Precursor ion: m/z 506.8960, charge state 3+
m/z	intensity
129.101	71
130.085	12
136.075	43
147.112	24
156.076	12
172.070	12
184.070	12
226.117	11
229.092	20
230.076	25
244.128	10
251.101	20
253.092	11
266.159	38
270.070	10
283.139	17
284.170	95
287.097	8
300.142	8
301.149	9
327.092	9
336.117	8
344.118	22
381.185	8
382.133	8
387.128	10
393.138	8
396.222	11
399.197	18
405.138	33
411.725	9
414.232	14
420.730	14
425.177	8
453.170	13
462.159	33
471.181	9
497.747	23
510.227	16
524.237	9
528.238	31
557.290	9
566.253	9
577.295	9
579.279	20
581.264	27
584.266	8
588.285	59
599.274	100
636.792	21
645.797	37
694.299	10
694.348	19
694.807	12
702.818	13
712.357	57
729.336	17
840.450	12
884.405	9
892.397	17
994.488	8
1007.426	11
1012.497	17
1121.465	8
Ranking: {"GGNDYGDKLAEDHK": "99%"}
Mods: none | Formula: C63H95N19O25 | Calculated monoisotopic mass: 1517.6746 Da | Precursor error: -5.6 ppm | Measured neutral mass: 1517.666 Da
Peak annotations: 129.10 [y1-H2O]; 130.09 [y1-NH3]; 136.08 [Imm-Y]; 147.11 [y1]; 172.07 [GN internal]; 229.09 [b3]; 230.08 [ND internal]; 244.13 [DK internal]; 253.09 [DH internal]; 266.16 [y2-H2O]; 284.17 [y2]; 287.10 [GND internal]; 300.14 [y5²⁺]; 301.15 [GDK internal]; 327.09 [b4-NH3]; 336.12 [DYG internal]; 344.12 [b4]; 381.19 [y3-H2O]; 382.13 [EDH internal]; 393.14 [NDY internal]; 399.20 [y3]; 411.73 [y7-H2O²⁺]; 414.23 [GDKL internal]; 420.73 [y7²⁺]; 453.17 [AEDH internal]; 497.75 [y9-H2O²⁺]; 510.23 [y4-H2O]; 528.24 [y4]; 579.28 [y10-H2O²⁺]; 581.26 [y5-H2O]; 588.29 [y10²⁺]; 599.27 [y5]; 636.79 [y11-H2O²⁺]; 645.80 [y11²⁺]; 694.30 [y12-NH3²⁺]; 694.35 [y6-H2O]; 694.81 [y12-NH3²⁺ 13C]; 702.82 [y12²⁺]; 712.36 [y6]; 840.45 [y7]; 994.49 [y9-H2O]; 1012.50 [y9]

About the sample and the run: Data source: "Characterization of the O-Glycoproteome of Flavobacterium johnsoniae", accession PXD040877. This one is from Flavobacterium johnsoniae UW101. Proteins were subjected to digestion with trypsin. Mass spectrometer used: Orbitrap Fusion Lumos.